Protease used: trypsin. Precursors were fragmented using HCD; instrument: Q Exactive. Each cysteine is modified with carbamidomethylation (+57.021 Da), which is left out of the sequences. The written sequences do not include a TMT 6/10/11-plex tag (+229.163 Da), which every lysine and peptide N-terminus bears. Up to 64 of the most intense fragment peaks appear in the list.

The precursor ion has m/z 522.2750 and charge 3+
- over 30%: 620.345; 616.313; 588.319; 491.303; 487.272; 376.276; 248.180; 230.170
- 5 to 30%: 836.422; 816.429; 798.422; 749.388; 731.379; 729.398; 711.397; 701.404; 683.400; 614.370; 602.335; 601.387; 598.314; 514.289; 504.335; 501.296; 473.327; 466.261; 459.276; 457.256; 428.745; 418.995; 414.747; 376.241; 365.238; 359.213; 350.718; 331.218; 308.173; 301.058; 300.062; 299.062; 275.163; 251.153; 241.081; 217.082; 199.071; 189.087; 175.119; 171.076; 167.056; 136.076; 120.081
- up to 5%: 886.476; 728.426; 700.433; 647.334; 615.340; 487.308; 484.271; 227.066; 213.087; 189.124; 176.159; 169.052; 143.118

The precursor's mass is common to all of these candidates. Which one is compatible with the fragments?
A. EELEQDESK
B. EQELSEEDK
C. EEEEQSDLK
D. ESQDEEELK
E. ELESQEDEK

B; EQELSEEDK. Series b and y, matched ions: 2 for A, 10 for B, 2 for C, 2 for D and 5 for E.

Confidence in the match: very high
Fragment assignments: {"616.313": "b3", "230.170": "intact tag", "376.276": "y1", "487.272": "b2", "491.303": "y2", "588.319": "a3", "620.345": "y3", "359.213": "b1", "729.398": "b4", "798.422": "b5-H2O", "331.218": "a1", "836.422": "y5", "602.335": "y3-H2O", "189.087": "SE-CO internal", "217.082": "SE internal", "816.429": "b5", "749.388": "y4", "701.404": "a4", "459.276": "a2", "199.071": "SE-H2O internal", "731.379": "y4-H2O"}